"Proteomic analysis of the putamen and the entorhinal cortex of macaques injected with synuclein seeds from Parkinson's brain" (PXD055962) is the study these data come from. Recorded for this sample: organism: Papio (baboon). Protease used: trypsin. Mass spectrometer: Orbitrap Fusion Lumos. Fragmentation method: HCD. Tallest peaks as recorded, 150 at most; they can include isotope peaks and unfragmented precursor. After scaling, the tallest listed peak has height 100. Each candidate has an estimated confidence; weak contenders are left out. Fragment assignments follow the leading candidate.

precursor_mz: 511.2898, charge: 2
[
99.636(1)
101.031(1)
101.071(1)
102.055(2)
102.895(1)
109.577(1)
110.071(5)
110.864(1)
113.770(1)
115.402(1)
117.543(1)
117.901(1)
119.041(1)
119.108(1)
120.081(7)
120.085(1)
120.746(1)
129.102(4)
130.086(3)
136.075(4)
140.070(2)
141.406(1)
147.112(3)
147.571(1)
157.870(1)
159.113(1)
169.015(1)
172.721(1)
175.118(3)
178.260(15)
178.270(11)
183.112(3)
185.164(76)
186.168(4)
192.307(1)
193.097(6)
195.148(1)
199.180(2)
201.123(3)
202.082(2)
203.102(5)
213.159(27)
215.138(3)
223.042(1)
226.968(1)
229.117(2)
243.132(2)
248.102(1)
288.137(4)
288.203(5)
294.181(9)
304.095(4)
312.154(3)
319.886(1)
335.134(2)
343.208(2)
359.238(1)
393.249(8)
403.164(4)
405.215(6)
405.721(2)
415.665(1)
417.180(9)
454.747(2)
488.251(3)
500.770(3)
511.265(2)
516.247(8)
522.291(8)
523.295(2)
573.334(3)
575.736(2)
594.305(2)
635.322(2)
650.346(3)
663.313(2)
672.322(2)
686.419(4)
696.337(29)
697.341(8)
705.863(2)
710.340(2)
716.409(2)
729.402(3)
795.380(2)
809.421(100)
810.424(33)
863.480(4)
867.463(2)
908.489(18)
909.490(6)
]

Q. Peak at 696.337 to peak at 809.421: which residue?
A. The separation is 113.084, consistent with leucine or isoleucine (L/I) at residue mass 113.084.

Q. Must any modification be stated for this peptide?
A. Yes, modified as follows: propionamide on C4.

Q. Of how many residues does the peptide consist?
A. Length: 8 residues.

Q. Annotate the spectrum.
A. 102.055 = imm(E); 120.081 = imm(F); 129.102 = y1-H2O; 130.086 = y1-NH3; 147.112 = y1; 185.164 = a2; 186.168 = a2 13C; 195.148 = b2-H2O; 201.123 = internal-EV-CO; 213.159 = b2; 229.117 = internal-EV; 288.137 = internal-LC[Propionamide]; 294.181 = y2; 304.095 = internal-C[Propionamide]E; 393.249 = y3; 403.164 = internal-C[Propionamide]EV; 405.215 = y6++; 417.180 = internal-LC[Propionamide]E; 454.747 = y7++; 516.247 = internal-VLC[Propionamide]E; 522.291 = y4; 523.295 = y4 13C; 696.337 = y5; 697.341 = y5 13C; 809.421 = y6; 810.424 = y6 13C; 908.489 = y7; 909.490 = y7 13C

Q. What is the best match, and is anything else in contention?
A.
1. LVLC[Propionamide]EVFK	fairly high, 90%

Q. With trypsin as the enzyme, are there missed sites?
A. There are none.

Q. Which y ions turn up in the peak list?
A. y1, y2, y3, y4, y5, y6 and y7.

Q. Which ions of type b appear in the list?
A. b2.

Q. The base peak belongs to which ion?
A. m/z 809.421 corresponds to y6, i.e. the last 6 residues (LCEVFK), charge 1+.